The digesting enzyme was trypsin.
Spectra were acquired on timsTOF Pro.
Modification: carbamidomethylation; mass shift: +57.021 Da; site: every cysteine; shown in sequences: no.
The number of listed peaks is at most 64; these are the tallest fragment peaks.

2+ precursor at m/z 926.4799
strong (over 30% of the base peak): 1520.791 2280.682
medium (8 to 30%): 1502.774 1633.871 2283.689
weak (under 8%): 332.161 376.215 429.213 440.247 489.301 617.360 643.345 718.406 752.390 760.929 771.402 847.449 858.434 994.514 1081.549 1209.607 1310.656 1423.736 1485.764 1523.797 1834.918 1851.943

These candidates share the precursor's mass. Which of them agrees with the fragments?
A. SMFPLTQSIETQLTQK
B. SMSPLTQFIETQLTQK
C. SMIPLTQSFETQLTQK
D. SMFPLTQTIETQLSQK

C, that is, SMIPLTQSFETQLTQK. Matched b and y ions by option: 6 for A, 6 for B, 17 for C and 1 for D.

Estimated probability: 0.99
Fragment ions:
mz,ion
332.161,b3
376.215,y3
429.213,b4
440.247,int. PLTQ
489.301,y4
617.360,y5
643.345,b6
718.406,y6
752.390,y13-NH3++
771.402,b7
847.449,y7
858.434,b8
994.514,y8
1081.549,y9
1209.607,y10
1310.656,y11
1423.736,y12
1502.774,y13-H2O
1520.791,y13
1633.871,y14
1851.943,precursor